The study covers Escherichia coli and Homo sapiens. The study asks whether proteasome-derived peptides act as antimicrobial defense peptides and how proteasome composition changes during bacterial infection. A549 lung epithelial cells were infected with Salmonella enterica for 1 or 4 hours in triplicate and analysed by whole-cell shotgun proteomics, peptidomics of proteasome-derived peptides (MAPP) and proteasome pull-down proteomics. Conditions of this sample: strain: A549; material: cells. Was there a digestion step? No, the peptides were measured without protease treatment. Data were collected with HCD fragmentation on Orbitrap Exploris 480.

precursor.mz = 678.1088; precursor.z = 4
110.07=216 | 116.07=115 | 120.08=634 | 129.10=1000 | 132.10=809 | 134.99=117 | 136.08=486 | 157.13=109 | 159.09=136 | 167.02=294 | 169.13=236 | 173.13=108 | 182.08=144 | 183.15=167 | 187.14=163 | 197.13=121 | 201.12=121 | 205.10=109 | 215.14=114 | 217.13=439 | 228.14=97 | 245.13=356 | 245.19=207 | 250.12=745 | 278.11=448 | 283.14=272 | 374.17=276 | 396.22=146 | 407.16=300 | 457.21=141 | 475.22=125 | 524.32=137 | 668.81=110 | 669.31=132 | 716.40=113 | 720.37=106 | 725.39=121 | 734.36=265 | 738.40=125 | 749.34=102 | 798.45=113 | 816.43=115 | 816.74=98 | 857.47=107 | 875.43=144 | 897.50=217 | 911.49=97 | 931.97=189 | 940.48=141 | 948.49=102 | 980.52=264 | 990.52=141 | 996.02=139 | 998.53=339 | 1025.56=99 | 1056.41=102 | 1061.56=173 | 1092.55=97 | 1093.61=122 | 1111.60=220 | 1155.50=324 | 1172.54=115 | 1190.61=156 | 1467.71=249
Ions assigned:
132.10: y_1
245.19: y_2
278.11: b_2
407.16: b_3
1155.50: b_10
1467.71: b_13
734.36: b_13^2
875.43: b_16^2
931.97: b_17^2
996.02: b_18^2
668.81: b_12-H2O^2
669.31: b_12-NH3^2
250.12: a_2
283.14: int(PGQ)
374.17: int(PFE)
396.22: int(LPGQ)
475.22: int(PFET)
120.08: imm F
136.08: imm Y
ID: NYEAGKDDYVKALPGQLKPFETLL, highly likely, 90%
Elemental formula: C125H193N29O38; Share of listed intensity explained: 43%; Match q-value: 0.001; Organism: Homo sapiens